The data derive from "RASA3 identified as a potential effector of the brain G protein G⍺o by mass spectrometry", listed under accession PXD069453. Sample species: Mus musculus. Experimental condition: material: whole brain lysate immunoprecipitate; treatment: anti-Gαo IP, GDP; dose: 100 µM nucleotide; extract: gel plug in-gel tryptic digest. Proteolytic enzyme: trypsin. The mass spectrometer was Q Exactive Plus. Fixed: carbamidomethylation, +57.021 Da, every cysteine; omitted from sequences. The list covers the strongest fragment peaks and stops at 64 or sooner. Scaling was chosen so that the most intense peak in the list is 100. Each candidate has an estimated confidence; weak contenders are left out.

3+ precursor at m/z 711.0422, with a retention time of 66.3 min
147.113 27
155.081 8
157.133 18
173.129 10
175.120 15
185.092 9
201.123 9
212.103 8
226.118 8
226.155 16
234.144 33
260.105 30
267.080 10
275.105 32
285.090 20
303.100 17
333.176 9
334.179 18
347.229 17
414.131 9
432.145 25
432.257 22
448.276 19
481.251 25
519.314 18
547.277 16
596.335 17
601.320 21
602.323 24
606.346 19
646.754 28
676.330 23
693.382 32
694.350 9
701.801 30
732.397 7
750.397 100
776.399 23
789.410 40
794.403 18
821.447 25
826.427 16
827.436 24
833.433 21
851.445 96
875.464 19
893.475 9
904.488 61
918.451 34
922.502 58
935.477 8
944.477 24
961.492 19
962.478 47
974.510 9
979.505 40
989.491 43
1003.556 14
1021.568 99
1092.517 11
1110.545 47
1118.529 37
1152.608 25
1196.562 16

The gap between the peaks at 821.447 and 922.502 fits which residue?
The gap amounts to 101.055; the matching residue is threonine (T) at residue mass 101.048.

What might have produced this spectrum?
KPPPATGTATVMQTGSSATLSK
Reliability: confident

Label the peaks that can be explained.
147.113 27 y1
155.081 8 ?
157.133 18 ?
173.129 10 TV-28 internal
175.120 15 ?
185.092 9 ?
201.123 9 TV internal
212.103 8 ?
226.118 8 ?
226.155 16 b2
234.144 33 y2
260.105 30 MQ internal
267.080 10 ?
275.105 32 ?
285.090 20 ?
303.100 17 ?
333.176 9 ?
334.179 18 ?
347.229 17 y3
414.131 9 ?
432.145 25 ?
432.257 22 ?
448.276 19 y4
481.251 25 y10-18^2+
519.314 18 y5
547.277 16 ?
596.335 17 ?
601.320 21 ?
602.323 24 ?
606.346 19 y6
646.754 28 ?
676.330 23 ?
693.382 32 y7
694.350 9 ?
701.801 30 ?
732.397 7 b8-18
750.397 100 y8
776.399 23 ?
789.410 40 ?
794.403 18 ?
821.447 25 b9
826.427 16 ?
827.436 24 ?
833.433 21 y9-18
851.445 96 y9
875.464 19 ?
893.475 9 ?
904.488 61 b10-18
918.451 34 ?
922.502 58 b10
935.477 8 ?
944.477 24 y20-18^2+
961.492 19 y10-18
962.478 47 y10-17
974.510 9 ?
979.505 40 y10
989.491 43 ?
1003.556 14 b11-18
1021.568 99 b11
1092.517 11 ?
1110.545 47 y11
1118.529 37 ?
1152.608 25 b12
1196.562 16 ?

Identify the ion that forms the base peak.
At m/z 750.397: y8, corresponding to the last 8 residues (GSSATLSK), charge 1+.

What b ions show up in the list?
b2, b9, b10, b11 and b12.

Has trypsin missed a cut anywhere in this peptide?
Zero missed sites.